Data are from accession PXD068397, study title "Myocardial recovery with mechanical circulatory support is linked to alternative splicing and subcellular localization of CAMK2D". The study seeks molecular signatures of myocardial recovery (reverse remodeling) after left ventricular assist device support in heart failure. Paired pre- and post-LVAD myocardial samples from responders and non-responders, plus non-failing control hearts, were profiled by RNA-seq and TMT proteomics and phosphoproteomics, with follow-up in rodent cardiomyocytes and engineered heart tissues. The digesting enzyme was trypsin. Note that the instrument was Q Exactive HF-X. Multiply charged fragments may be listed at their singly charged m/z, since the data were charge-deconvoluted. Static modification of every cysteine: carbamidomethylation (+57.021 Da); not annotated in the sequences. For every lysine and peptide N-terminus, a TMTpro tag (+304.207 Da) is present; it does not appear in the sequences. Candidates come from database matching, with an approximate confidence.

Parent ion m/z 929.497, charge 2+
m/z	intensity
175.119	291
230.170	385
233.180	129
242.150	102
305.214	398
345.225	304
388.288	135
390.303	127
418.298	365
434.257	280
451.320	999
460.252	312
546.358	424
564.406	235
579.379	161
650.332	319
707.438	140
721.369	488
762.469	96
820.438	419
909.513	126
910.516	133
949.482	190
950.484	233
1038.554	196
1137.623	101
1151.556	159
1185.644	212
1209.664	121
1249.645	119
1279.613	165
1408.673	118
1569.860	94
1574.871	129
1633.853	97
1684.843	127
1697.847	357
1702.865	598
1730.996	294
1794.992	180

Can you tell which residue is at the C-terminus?
Residue: lysine (K).

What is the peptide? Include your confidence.
ESEAVEW[Oxidation]QQK (very likely)

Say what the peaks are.
- 451.320: y1
- 721.369: b4
- 820.438: b5
- 305.214: tag ion
- 650.332: b3
- 434.257: b1
- 1038.554: y5
- 949.482: b6
- 1279.613: b8
- 579.379: y2
- 1151.556: b7
- 707.438: y3
- 910.516: y4 M+1
- 909.513: y4
- 1137.623: y6

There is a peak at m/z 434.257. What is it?
m/z 434.257 = b1; the first residue (E), charge 1+.

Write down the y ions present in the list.
y1, y2, y3, y4, y5 and y6.

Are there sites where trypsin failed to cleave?
The peptide contains none.